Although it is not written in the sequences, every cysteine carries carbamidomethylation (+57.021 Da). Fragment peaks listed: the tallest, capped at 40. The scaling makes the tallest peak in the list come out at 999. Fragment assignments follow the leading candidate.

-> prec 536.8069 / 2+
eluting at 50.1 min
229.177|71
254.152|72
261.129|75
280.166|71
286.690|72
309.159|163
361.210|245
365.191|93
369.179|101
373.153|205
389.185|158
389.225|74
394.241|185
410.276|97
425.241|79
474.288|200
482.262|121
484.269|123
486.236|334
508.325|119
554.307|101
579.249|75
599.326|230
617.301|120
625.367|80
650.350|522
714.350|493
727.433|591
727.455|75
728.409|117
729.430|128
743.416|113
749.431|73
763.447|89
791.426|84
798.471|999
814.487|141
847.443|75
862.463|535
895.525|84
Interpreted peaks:
  361.210 y3
  474.288 y4
  791.426 y7
  862.463 y8
  486.236 b5
  599.326 b6
  727.433 y7-CH4SO
  798.471 y8-CH4SO
  895.525 y9-CH4SO
  373.153 PAGM[Oxidation] internal
  389.185 AGM[Oxidation]L internal
Peptide candidates:
1. LPAGM[Oxidation]LIDVK [firm, 99%]
Modified residues: oxidation on M5 | Formula: C48H85N11O14S | Calculated monoisotopic mass: 1071.5998 Da | Mass error: -0.5 ppm | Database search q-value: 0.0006 | Observed mass: 1071.599 Da | Order not fixed by the main ion series: L1-P2, G4-M5, D8-K10

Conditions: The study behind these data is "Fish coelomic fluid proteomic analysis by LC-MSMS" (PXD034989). Digestion enzyme: trypsin. Instrument = timsTOF Pro.